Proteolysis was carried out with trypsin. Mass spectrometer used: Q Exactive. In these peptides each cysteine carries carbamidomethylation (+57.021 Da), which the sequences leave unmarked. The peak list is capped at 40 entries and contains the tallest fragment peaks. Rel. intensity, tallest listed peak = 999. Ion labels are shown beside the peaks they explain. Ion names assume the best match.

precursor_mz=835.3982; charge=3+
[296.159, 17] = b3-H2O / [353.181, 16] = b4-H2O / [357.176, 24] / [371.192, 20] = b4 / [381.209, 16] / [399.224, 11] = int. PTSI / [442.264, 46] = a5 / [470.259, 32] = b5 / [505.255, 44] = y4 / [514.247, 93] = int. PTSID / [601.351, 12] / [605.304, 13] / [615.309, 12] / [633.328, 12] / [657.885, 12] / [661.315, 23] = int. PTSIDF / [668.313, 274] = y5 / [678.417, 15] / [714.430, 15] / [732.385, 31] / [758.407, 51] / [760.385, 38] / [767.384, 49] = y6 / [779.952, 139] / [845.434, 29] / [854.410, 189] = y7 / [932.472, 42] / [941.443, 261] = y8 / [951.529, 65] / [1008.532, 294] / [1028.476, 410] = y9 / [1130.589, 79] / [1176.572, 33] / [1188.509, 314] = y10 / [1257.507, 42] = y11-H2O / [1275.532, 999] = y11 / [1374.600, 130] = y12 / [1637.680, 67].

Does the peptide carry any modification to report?
The answer is no.

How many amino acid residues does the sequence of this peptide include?
Number of residues: 23.

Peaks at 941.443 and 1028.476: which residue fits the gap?
Observed difference: 87.033. Matching residue: serine (S). Residue mass: 87.032.

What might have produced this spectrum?
EALGVPTSIDFVSCSSSVYQAMR [0.99]

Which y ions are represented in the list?
y4, y5, y6, y7, y8, y9, y10, y11 and y12.

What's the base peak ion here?
For m/z 1275.532, the assignment is y11: the last 11 residues (SCSSSVYQAMR), charge 1+.

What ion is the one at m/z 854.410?
That's y7 at m/z 854.410, in other words the last 7 residues (SVYQAMR), charge 1+.

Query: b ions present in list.
b4 and b5.